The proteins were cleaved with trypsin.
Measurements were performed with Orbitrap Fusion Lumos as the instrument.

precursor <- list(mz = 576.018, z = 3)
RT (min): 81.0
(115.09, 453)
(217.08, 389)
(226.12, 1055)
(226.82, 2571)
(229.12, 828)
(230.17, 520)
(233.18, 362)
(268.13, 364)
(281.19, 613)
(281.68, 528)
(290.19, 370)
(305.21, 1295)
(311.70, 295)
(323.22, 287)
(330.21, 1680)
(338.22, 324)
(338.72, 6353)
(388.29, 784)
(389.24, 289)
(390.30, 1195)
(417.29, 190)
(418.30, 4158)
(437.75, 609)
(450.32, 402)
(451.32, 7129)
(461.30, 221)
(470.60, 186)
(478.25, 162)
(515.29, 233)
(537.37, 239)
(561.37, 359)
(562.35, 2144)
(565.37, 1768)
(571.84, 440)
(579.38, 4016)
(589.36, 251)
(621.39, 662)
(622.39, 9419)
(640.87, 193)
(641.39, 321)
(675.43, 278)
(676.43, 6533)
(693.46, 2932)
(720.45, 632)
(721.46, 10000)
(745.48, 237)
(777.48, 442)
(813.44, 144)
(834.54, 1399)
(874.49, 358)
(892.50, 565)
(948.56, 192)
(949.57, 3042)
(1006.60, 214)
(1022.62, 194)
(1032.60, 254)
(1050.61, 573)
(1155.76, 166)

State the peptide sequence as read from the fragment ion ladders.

The neutral mass calculated from the precursor m/z 576.018 and charge 3+ is 1725.032 Da.

The y-ion series, read from the C-terminus, with a start of 19.018 (water plus a proton):
y1 451.32: +432.30 = K(+304.21)
y2 579.38: +128.06 = Q
y3 676.43: +97.05 = P
y4 777.48: +101.05 = T
y5 892.50: +115.02 = D
Intact peptide (MH+) less the final y ion: 833.54 = an unresolved gap

b series, N-terminal residue first, counted from a proton (1.007):
b1 418.30: +417.29 = L/I with the terminal +304.21
b2 565.37: +147.07 = F
b3 622.39: +57.02 = G
b4 721.46: +99.07 = V
b5 834.54: +113.08 = L/I
b6 949.57: +115.03 = D
b7 1050.61: +101.04 = T
Beyond the last b ion, up to the whole peptide (MH+, less water): 657.42 = an unresolved gap

(+304.21)-IFGVIDTPQK(+304.21) is the matched peptide, and its calculated mass is 1725.032 Da. Telling L from I takes more than these masses.

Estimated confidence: 99%
Peak labels: y1 (451.32), y2 (579.38), y2 2+ (290.19), y3 (676.43), y3 2+ (338.72), y4 (777.48), y4 2+ (389.24), y5 (892.50), b1 (418.30), b2 (565.37), b3 (622.39), b4 (721.46), b5 (834.54), b6 (949.57), b7 (1050.61), y2-H2O (561.37), y2-NH3 (562.35), y2-NH3 2+ (281.68), y3-NH3 2+ (330.21), y5-H2O (874.49), y5-H2O 2+ (437.75), b7-H2O (1032.60), a1 (390.30), a2 (537.37), a4 (693.46), a7 (1022.62), internal-DT (217.08), internal-PQ (226.12), internal-ID (229.12), whole tag (305.21)